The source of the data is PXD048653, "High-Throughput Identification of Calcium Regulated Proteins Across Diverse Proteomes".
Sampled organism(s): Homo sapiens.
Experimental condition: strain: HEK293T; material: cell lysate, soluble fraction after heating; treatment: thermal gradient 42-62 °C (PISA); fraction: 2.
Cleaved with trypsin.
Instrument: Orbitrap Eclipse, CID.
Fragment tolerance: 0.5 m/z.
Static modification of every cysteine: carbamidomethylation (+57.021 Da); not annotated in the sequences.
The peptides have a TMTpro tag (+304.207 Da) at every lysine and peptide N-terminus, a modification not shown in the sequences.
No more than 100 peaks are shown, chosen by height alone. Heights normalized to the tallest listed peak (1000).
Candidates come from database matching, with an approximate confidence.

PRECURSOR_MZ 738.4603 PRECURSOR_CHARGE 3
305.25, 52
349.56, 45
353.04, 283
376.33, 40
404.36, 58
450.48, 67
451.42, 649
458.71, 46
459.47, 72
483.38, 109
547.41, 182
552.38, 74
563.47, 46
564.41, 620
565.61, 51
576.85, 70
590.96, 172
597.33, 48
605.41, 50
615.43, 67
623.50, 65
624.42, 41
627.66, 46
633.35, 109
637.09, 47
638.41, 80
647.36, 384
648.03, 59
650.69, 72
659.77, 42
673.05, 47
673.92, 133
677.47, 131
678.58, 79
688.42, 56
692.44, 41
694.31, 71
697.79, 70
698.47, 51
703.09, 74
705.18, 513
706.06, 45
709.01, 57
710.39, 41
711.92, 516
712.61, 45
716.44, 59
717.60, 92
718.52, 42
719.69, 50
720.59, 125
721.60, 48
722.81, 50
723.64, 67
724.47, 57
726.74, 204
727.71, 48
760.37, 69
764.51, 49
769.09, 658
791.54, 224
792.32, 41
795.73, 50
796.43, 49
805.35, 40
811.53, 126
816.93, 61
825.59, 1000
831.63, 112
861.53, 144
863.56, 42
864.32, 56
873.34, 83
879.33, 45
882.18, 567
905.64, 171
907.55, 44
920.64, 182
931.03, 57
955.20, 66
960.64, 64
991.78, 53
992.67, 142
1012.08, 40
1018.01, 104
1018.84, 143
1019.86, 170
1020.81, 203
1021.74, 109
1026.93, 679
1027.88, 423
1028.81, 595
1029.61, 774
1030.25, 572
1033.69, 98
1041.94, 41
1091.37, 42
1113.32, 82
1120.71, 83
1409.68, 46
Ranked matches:
1. VKEQSLENLIK	99%
Monoisotopic mass: 2212.3613 Da | Precursor error: -1.0 ppm | Bonds covered: 9 of 10 | Source protein: Diphthine methyl ester synthase (DPH5, Q9H2P9) | Protein's organism: Homo sapiens
Assignments: {"376.33": "a(1)", "404.36": "b(1)", "451.42": "y(1)", "483.38": "b(3)^2", "547.41": "b(4)^2 or y(2)-17", "564.41": "y(2)", "590.96": "b(5)^2", "638.41": "b(6)-18^2", "647.36": "b(6)^2", "677.47": "y(3)", "711.92": "b(7)^2", "769.09": "b(8)^2", "791.54": "y(4)", "825.59": "b(9)^2", "873.34": "b(10)-18^2", "882.18": "b(10)^2", "905.64": "y(10)^2", "920.64": "y(5)", "1033.69": "y(6)", "1120.71": "y(7)"}